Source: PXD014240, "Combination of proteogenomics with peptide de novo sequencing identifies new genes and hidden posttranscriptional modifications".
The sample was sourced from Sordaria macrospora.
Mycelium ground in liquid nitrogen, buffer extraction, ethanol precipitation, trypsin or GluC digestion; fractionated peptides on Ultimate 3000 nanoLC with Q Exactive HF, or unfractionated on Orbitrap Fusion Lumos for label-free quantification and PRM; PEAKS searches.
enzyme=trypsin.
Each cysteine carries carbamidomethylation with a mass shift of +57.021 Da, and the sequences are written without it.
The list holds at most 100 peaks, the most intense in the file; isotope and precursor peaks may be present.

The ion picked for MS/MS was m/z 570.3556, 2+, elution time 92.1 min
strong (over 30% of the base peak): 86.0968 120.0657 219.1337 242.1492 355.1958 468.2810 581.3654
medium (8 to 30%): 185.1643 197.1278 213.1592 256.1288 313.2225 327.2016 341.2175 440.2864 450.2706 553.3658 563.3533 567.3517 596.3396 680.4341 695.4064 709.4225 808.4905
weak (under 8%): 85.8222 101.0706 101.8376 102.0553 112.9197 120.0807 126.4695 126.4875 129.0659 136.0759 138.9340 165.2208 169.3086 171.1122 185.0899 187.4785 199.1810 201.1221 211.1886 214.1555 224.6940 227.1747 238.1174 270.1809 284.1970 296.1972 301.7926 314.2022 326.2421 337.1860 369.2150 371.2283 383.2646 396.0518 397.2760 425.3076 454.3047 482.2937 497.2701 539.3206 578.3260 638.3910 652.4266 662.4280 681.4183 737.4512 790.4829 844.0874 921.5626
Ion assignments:
| m/z | ion |
|---|---|
| 120.07 | y1 +T |
| 219.13 | y2 +V |
| 129.07 | b2 +AG |
| 242.15 | b3 +L |
| 341.22 | b4 +V |
| 596.34 | b7 +PSA |
| 695.41 | b8 +V |
| 808.49 | b9 +L |
| 102.06 | y1-H2O |
| 201.12 | y2-H2O |
| 578.33 | b7-H2O |
| 790.48 | b9-H2O |
| 101.07 | a2 |
| 214.16 | a3 |
| 313.22 | a4 |
| 171.11 | int GL |
| 185.09 | int PS |
| 185.16 | int LV-CO |
| 197.13 | int VP |
| 199.18 | int LI-CO |
| 213.16 | int LV |
| 227.17 | int LI |
| 238.12 | int PSA-H2O |
| 256.13 | int PSA |
| 270.18 | int GLV |
| 284.20 | int AVL |
| 326.24 | int VLI |
| 355.20 | int VPSA |
| 371.23 | int SAVL |
| 468.28 | int PSAVL |
| 581.37 | int PSAVLI |
| 86.10 | L/I immonium |
Rank 1: AGLVPSAVLIVT
Assignment confidence: 0.99
Other contenders: none
Formula: C53H94N12O15
Stretches of unproven order: A1-G2, P5-A7